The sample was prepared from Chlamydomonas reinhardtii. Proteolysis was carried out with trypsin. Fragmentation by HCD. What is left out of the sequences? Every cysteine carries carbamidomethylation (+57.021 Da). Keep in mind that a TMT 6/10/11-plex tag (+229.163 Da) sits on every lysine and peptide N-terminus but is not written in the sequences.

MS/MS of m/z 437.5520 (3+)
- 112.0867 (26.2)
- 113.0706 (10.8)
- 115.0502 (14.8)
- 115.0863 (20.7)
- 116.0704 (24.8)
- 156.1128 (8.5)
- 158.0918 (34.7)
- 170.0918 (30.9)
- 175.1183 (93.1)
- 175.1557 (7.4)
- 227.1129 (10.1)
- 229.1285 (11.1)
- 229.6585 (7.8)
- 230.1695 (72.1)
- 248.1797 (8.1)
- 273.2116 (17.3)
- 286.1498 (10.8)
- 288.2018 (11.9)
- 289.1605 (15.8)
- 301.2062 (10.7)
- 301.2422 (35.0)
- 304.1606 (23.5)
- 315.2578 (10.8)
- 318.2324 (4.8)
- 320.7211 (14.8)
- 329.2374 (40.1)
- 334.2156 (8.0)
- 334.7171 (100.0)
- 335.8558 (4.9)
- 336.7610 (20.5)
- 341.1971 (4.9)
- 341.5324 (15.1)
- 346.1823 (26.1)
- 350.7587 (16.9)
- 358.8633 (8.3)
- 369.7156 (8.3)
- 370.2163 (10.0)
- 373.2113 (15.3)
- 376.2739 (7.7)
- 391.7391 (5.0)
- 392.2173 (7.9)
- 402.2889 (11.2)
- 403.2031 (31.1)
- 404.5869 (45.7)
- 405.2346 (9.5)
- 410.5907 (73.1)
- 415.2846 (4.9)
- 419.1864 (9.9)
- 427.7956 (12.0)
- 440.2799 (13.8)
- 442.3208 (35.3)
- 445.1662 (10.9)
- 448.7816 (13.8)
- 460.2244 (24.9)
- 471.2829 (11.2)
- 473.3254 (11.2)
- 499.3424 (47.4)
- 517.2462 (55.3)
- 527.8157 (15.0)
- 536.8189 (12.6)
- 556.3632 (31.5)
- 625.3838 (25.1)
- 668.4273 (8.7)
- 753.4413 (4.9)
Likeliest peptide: VLGGS(ph)AGGGGGGR (99%)
Calculated monoisotopic mass: 1309.6343 Da
Precursor mass error: -0.1 ppm
Backbone bonds with an ion: 10 of 12
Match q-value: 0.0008
Precursor neutral mass: 1309.634 Da
Residues whose order the peaks leave open: S5-A6
Fragment assignments: 112.0867 [imm(R-NH3)]; 158.0918 [y1-NH3]; 175.1183 [y1]; 230.1695 [whole tag]; 289.1605 [y3]; 301.2422 [a1]; 329.2374 [b1]; 346.1823 [y4]; 403.2031 [y5]; 442.3208 [b2]; 460.2244 [y6]; 499.3424 [b3]; 517.2462 [y7]; 556.3632 [b4]; 625.3838 [b5-H3PO4]; 753.4413 [b7-H3PO4]